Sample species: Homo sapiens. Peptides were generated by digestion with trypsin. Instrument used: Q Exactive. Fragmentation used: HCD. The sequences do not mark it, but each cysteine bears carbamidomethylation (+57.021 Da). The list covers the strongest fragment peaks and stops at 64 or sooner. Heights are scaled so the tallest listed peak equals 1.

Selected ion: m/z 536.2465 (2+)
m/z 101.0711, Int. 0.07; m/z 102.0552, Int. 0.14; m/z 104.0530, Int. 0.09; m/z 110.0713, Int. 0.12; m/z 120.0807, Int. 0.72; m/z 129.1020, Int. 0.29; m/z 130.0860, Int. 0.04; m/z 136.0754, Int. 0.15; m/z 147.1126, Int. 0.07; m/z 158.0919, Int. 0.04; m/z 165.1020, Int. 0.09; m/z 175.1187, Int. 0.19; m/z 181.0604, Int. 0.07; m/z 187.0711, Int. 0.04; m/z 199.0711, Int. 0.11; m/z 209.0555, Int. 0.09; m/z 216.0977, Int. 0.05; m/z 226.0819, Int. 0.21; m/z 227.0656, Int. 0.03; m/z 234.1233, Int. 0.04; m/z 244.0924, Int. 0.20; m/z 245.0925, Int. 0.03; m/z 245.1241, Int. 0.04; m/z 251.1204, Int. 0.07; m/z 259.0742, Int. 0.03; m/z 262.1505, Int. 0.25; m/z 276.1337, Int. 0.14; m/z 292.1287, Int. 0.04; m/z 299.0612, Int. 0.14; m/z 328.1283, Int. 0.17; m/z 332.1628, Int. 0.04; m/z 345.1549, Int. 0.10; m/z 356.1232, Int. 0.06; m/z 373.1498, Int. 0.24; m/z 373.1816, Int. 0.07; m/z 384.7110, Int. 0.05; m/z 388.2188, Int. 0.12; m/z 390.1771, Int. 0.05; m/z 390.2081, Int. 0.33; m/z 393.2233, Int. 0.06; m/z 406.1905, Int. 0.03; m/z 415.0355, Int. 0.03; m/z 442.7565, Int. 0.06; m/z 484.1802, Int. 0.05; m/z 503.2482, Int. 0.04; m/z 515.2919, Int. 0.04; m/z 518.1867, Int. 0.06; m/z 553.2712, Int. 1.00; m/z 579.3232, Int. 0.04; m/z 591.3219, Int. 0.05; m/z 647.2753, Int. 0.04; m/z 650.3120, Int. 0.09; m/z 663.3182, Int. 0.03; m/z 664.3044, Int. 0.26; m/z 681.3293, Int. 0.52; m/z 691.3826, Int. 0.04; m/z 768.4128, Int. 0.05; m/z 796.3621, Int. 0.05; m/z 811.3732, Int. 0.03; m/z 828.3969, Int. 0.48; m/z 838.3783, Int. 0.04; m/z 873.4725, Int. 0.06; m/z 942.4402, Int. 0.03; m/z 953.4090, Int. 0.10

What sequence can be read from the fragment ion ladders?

Given a precursor m/z of 536.2465 and a charge of 2+, the neutral mass equals 1070.478 Da.

y ladder, read from the C-terminal end, beginning with water plus a proton (19.018):
y1 175.1187: +156.1009 = R
y2 262.1505: +87.0318 = S
y3 390.2081: +128.0576 = Q
y4 553.2712: +163.0631 = Y
y5 681.3293: +128.0581 = Q
y6 828.3969: +147.0676 = F
y7 942.4402: +114.0433 = N
Gap between the last y ion and the whole peptide (MH+): 129.05 = E

Match: ENFQYQSR, calculated mass 1070.478 Da.

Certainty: confident
Peaks accounted for: 101.0711 [imm(Q)] | 102.0552 [a1] | 120.0807 [imm(F)] | 136.0754 [imm(Y)] | 158.0919 [y1-NH3] | 175.1187 [y1] | 216.0977 [a2] | 226.0819 [b2-H2O] | 227.0656 [b2-NH3] | 244.0924 [b2] | 245.1241 [y2-NH3] | 262.1505 [y2] | 276.1337 [int. FQ] | 292.1287 [int. QY] | 332.1628 [y5-H2O²⁺] | 373.1498 [b3-H2O] | 373.1816 [y3-NH3] | 390.1771 [int. NFQ] | 390.2081 [y3] | 406.1905 [y6-NH3²⁺] | 553.2712 [y4] | 663.3182 [y5-H2O] | 664.3044 [y5-NH3] | 681.3293 [y5] | 811.3732 [y6-NH3] | 828.3969 [y6] | 942.4402 [y7]